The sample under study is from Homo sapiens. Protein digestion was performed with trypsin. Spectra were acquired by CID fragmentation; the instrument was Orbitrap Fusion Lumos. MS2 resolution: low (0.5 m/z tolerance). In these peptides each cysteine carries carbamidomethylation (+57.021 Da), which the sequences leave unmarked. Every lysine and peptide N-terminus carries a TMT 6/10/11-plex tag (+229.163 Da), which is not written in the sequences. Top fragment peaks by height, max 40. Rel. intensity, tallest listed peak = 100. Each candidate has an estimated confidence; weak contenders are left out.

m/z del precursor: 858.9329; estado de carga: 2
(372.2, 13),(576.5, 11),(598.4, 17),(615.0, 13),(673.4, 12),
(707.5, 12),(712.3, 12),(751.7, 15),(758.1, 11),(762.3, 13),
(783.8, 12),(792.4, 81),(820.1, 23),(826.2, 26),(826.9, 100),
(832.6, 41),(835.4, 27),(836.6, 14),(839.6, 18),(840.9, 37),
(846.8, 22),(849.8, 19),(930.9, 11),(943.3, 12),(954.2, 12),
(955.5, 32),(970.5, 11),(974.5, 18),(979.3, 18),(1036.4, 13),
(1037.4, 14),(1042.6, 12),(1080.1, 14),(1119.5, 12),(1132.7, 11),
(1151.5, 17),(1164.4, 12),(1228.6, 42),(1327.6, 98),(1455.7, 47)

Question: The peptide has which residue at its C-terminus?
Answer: The residue is aspartate (D).

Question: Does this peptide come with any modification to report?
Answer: Modifications to report: none.

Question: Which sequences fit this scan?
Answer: ALLANQDSGEVQQD
Estimated probability: 0.99
Other candidates: n/a

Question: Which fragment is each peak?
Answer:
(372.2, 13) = unknown,(576.5, 11) = unknown,(598.4, 17) = b4+,(615.0, 13) = unknown,(673.4, 12) = unknown,
(707.5, 12) = unknown,(712.3, 12) = b5+,(751.7, 15) = unknown,(758.1, 11) = unknown,(762.3, 13) = y7+,
(783.8, 12) = unknown,(792.4, 81) = unknown,(820.1, 23) = unknown,(826.2, 26) = unknown,(826.9, 100) = unknown,
(832.6, 41) = unknown,(835.4, 27) = unknown,(836.6, 14) = unknown,(839.6, 18) = unknown,(840.9, 37) = unknown,
(846.8, 22) = unknown,(849.8, 19) = precursor-H2O++,(930.9, 11) = unknown,(943.3, 12) = unknown,(954.2, 12) = unknown,
(955.5, 32) = b7+,(970.5, 11) = unknown,(974.5, 18) = unknown,(979.3, 18) = unknown,(1036.4, 13) = unknown,
(1037.4, 14) = unknown,(1042.6, 12) = b8+,(1080.1, 14) = unknown,(1119.5, 12) = y10+,(1132.7, 11) = unknown,
(1151.5, 17) = unknown,(1164.4, 12) = unknown,(1228.6, 42) = b10+,(1327.6, 98) = b11+,(1455.7, 47) = b12+

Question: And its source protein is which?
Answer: Serine--tRNA ligase, mitochondrial (SARS2, Q9NP81), residues 119 to 132.